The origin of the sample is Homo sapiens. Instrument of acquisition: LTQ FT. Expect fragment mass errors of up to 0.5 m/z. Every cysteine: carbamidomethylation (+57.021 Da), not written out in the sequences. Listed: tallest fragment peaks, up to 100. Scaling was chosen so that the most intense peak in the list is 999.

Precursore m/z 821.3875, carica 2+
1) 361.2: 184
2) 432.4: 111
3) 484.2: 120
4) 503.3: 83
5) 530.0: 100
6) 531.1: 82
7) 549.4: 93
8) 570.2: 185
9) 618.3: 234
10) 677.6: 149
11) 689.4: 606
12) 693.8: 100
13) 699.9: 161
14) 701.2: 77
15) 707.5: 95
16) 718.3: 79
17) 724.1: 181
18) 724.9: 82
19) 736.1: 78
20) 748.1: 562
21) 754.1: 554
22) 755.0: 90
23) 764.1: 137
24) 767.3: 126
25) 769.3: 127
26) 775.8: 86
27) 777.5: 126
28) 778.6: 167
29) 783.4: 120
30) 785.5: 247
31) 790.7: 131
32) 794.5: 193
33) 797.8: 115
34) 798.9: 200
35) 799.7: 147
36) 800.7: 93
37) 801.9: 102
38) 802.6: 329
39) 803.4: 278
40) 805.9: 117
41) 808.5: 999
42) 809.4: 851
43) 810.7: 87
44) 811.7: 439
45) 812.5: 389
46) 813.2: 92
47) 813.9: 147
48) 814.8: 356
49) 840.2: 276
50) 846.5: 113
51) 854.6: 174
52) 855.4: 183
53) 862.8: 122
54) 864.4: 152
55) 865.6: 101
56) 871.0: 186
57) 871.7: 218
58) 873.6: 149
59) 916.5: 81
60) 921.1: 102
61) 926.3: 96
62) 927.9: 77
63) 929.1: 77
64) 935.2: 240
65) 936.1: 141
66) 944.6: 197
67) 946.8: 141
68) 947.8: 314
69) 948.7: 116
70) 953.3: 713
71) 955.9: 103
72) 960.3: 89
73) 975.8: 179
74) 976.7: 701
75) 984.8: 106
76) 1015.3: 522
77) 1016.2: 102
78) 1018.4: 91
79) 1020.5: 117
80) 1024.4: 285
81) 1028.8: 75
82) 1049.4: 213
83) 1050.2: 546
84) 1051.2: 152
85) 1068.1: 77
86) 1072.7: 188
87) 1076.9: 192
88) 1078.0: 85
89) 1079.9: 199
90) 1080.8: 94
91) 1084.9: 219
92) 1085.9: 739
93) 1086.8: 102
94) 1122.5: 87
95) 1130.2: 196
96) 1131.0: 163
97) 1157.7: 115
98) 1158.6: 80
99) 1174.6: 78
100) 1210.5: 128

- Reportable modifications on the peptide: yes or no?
  Yes. Modification(s): ammonia loss on the N-terminus.

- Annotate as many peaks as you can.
  503.3 y4 | 618.3 y5 | 689.4 y6 | 802.6 y7 | 944.6 y9 | 1072.7 y10 | 570.2 b5 | 769.3 b7 | 840.2 b8 | 953.3 b9 | 1024.4 b10 | 1210.5 b12 | 1122.5 b11-NH3 | 812.5 precursor-H2O++

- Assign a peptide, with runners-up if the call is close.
  1. (-nh3)-QCANLQAAIADAEQR - confident

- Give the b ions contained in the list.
  b5, b7, b8, b9, b10 and b12.

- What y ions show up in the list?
  y4, y5, y6, y7, y9 and y10.

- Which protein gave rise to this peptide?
  Keratin, type II cytoskeletal 6A (KRT6A, P02538), residues 401 to 415 (other genes whose proteins hold it: 1).